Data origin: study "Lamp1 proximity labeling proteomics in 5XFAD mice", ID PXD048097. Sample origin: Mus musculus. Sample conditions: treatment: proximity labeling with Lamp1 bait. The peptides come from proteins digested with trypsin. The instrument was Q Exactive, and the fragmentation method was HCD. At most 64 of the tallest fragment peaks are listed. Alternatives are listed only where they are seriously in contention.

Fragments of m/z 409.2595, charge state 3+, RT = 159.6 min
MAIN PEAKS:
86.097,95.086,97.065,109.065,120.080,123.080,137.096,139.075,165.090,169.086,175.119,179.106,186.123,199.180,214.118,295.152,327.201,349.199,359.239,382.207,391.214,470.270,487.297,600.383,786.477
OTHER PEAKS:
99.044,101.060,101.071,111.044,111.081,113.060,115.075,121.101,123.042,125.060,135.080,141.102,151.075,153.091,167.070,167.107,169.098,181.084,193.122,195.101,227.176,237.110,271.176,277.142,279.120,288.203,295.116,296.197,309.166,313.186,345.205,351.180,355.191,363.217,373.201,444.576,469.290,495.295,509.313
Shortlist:
* NVLISVLQAIR | 0.99
Modifications: none
Elemental formula: C55H100N16O15
Precursor error: +1.0 ppm
Matched intensity: 48%
Organism: Mus musculus
Measured neutral mass: 1224.757 Da
Peaks accounted for:
86.097 → imm(L/I)
487.297 → y_4
186.123 → a_2
359.239 → y_3
175.119 → y_1
214.118 → b_2
786.477 → y_7
327.201 → b_3
470.270 → y_4-17
600.383 → y_5
199.180 → internal-LI-28
288.203 → y_2
101.071 → imm(Q)
313.186 → internal-LQA
509.313 → b_5-18
271.176 → y_2-17
469.290 → y_4-18
227.176 → internal-LI